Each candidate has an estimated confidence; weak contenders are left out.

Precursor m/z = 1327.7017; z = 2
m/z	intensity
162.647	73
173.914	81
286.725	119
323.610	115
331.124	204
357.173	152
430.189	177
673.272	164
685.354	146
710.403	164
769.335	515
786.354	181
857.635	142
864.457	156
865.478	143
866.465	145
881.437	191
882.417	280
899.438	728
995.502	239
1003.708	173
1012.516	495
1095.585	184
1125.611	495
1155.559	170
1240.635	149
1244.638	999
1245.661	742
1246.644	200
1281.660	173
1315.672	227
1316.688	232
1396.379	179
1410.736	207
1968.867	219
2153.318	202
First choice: SENVQDLLLLDVAPLSLGLETAGGVM
Certainty: 0.90
Could also be: -
Modified residues: none
Elemental formula: C116H196N28O40S
Monoisotopic mass: 2653.3884 Da
Mass error: +0.2 ppm
Explained intensity: 59%
Bond coverage: 10 of 25
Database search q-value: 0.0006
Protein: Heat shock 70 kDa protein 1A (HSPA1A, P0DMV8)
Position in protein: 385-410
Protein's organism: Homo sapiens
Measured neutral mass: 2653.389 Da
Cleavage: one end was not made by the enzyme
Peak annotations:
* 331.124 = b3
* 357.173 = internal QDL
* 430.189 = b4
* 673.272 = b6
* 769.335 = b7-NH3
* 786.354 = b7
* 881.437 = b8-H2O
* 882.417 = b8-NH3
* 899.438 = b8
* 995.502 = b9-NH3
* 1012.516 = b9
* 1125.611 = b10
* 1240.635 = b11
* 1244.638 = y13
* 1315.672 = y14
* 1410.736 = b13

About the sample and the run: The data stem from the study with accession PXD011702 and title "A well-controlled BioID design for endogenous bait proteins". Sample source (organism): Homo sapiens. HCT116 cells, doxorubicin 1 µM and biotin 50 µM for 24 h, RIPA lysis, streptavidin bead enrichment of biotinylated proteins, on-bead trypsin digestion, label-free LC-MS/MS on Q Exactive (HCD). Recorded for this sample: strain: HCT116; material: cells; treatment: doxorubicin and biotin; dose: doxorubicin 1 µM; biotin 50 µM; time: 24 h; medium: McCoy's 5A with dialyzed FBS; extract: streptavidin enrichment of biotinylated proteins. The digestion used trypsin. The mass spectrometer used for acquisition was Q Exactive. Where isotope peaks gave a fragment's charge, it was converted to its singly charged m/z.